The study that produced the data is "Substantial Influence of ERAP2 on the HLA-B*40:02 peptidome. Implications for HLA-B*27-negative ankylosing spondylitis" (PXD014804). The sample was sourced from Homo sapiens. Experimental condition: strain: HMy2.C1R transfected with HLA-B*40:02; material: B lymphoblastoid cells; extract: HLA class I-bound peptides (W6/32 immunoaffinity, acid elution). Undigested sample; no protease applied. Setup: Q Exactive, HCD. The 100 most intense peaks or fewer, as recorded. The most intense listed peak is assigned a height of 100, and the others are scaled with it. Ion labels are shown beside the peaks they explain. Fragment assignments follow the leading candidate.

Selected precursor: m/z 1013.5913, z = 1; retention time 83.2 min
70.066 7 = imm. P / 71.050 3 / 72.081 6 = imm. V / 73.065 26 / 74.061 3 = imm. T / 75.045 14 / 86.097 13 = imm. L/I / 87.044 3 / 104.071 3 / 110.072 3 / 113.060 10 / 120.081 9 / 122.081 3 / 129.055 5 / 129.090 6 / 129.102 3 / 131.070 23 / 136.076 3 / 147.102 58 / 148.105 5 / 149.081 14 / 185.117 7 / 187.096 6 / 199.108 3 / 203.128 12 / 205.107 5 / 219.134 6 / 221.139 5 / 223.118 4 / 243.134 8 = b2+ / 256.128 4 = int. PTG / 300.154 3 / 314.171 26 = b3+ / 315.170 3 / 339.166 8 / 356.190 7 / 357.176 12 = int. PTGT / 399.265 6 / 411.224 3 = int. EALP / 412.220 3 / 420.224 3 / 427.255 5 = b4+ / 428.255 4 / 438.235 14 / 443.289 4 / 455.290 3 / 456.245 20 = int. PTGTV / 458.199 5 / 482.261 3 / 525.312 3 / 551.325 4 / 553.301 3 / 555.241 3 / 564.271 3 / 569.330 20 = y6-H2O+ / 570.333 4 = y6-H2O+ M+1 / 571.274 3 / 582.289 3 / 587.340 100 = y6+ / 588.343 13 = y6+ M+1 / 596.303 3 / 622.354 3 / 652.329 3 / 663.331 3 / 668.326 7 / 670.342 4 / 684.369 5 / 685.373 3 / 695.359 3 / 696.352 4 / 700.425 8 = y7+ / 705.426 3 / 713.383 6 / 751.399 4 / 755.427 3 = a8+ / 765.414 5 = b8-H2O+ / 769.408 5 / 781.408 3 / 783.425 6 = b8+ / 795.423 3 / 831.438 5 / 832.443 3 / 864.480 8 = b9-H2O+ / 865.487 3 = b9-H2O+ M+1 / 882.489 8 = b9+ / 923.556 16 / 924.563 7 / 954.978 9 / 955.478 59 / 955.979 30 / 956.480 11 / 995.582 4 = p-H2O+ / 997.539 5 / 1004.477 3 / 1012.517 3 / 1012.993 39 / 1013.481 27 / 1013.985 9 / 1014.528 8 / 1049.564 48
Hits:
* LEALPTGTVL (0.60)
* IEAINELLV (0.35)
Different peptides fit this precursor.
Neutral mass: 1012.584 Da